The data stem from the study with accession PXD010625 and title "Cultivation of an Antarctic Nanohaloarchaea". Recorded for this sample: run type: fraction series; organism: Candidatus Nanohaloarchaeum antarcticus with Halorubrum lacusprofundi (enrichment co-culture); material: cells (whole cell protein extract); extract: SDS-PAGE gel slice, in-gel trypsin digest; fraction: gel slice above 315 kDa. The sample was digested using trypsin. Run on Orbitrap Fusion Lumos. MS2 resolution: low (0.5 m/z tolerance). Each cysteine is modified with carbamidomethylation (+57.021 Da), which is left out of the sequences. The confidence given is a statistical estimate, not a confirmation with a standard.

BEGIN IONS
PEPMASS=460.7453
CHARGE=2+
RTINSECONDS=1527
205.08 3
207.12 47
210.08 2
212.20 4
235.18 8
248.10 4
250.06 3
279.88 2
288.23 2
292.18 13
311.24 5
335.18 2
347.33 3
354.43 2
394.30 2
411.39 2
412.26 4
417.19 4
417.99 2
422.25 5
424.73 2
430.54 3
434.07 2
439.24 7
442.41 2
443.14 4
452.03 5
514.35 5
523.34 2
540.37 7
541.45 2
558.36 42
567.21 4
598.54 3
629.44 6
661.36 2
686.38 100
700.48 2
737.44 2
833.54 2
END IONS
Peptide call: SFGAPNVTK (almost certain)
PTMs: none
Theoretical neutral mass: 919.4763 Da
Mass error: -0.3 ppm
Intensity explained: 74%
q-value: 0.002
Order taken from the database: P5-N6, T8-K9
Fragment assignments: 248.10 (y2); 347.33 (y3); 558.36 (y5); 279.88 (y5++); 629.44 (y6); 686.38 (y7); 833.54 (y8); 235.18 (b2); 292.18 (b3); 540.37 (y5-H2O); 207.12 (a2); 541.45 (y5-H2O M+1)